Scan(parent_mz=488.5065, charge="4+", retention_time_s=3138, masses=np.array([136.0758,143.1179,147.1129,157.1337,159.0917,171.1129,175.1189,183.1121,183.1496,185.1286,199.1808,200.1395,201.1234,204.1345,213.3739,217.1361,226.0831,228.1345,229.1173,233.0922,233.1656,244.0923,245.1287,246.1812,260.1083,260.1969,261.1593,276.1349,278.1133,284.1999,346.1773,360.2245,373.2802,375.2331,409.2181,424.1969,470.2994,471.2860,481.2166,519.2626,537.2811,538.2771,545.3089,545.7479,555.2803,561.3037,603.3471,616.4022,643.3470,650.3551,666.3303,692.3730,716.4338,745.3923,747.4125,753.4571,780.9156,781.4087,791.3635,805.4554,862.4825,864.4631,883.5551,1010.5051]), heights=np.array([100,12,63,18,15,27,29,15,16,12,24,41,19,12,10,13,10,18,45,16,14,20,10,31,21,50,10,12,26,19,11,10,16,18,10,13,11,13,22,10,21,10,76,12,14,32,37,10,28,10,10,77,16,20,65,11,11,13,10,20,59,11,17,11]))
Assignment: YNIAGFFQEQHKLEVK
Reliability: high
Competing matches: none found
Modified residues: none
Mass error: -1.6 ppm
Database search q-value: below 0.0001
Residues whose order the peaks leave open: Y1-N2, F7-Q10, K12-E14
Fragment annotation: imm. Y 136.0758, y1 147.1129, y2 246.1812, int(AGF) 276.1349, b2 278.1133, y4-18 470.2994, y4-17 471.2860, b5 519.2626, y9-17^2 561.3037, y5 616.4022, y10^2 643.3470, b6 666.3303, y12^2 745.3923, y6 753.4571, y13^2 780.9156

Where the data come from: This one is from Maribacter sp. MAR_2009_72. The sample: strain: MAR_2009_72 (DSM 29384); material: cells; medium: HaHa_100V with 0.3 g/L casamino acids; treatment: galactose; dose: 2 g/L; time: harvest at OD600 0.25. Proteins were proteolysed with trypsin. Fragmentation: HCD; instrument: Q Exactive HF.